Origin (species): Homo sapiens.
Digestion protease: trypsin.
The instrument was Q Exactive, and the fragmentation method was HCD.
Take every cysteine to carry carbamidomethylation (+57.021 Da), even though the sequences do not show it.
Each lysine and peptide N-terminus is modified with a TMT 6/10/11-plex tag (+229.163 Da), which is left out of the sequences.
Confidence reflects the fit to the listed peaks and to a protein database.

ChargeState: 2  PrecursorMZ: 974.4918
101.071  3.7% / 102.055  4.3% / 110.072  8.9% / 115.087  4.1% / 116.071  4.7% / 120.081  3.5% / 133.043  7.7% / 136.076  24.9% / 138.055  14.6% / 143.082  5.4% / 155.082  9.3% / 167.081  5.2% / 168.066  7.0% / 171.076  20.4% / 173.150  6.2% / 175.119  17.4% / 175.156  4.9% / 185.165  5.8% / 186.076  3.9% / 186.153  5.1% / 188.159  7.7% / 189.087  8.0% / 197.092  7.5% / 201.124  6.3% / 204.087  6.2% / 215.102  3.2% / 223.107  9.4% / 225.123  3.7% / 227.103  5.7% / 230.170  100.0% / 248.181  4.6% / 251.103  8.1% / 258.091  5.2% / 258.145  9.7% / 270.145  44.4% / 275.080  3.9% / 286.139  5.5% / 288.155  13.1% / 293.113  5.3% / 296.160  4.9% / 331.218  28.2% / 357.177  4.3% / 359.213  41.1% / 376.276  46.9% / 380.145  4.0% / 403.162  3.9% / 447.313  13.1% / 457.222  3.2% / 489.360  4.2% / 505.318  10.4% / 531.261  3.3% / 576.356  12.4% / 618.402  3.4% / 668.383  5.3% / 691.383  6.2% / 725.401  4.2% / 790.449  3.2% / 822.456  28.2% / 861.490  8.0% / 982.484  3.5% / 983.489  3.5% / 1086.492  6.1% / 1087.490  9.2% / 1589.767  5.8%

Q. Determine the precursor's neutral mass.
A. 1946.969 Da, i.e. (m/z − 1.00728) × 2.

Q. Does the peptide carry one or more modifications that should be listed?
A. Yes, deamidation on N11.

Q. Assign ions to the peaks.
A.
- y1+, 376.276
- y2+, 447.313
- y3+, 576.356
- y4+, 691.383
- y5+, 790.449
- y6+, 861.490
- y13+, 1589.767
- b1+, 359.213
- b8+, 1087.490
- a1+, 331.218
- internal CGG, 275.080
- internal DAV, 286.139
- internal GGLE, 357.177
- immonium E, 102.055
- immonium C(cam), 133.043
- whole tag, 230.170

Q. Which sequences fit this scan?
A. EPCGGLEDAVN(+0.98)EAK, probability 0.99

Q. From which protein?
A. Collagen alpha-1(VI) chain (COL6A1, P12109), residues 167 to 180.

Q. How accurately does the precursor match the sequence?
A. We calculate m/z 974.4903, so the error is +1.5 ppm.